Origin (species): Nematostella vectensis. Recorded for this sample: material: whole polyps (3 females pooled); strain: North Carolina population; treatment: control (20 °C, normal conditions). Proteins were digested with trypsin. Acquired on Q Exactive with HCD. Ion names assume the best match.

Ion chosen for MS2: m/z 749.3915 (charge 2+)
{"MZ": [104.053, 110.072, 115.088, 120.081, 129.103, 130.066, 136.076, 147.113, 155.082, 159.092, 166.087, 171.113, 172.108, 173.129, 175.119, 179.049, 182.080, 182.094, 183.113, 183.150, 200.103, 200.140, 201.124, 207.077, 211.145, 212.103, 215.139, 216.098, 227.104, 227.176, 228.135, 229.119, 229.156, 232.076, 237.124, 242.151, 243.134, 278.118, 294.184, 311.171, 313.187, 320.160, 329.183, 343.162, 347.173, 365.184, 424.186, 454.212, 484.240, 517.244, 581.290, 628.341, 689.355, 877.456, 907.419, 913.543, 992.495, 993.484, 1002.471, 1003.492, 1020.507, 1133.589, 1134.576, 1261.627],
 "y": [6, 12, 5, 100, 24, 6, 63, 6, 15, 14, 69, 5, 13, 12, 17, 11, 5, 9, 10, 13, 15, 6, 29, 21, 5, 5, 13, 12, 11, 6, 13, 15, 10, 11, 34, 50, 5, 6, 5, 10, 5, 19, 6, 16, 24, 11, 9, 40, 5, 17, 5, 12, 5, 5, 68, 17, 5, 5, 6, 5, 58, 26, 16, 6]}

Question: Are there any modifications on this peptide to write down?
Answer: No, none.

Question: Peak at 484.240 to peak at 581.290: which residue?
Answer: Gap 97.050: proline (P), residue mass 97.053.

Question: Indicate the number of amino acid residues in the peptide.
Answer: It contains 14 residues.

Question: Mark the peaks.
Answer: [(166.087, "y1"), (237.124, "y2"), (365.184, "y3"), (211.145, "b2"), (484.240, "b5"), (581.290, "b6"), (907.419, "b9"), (1020.507, "b10"), (1133.589, "b11"), (347.173, "y3-18"), (689.355, "y6-17"), (183.150, "a2"), (313.187, "int. LQA"), (343.162, "int. NDL"), (424.186, "int. PPND"), (120.081, "imm(F)")]

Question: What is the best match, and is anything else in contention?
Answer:
1. IPESGPPNDLLQAF, near certain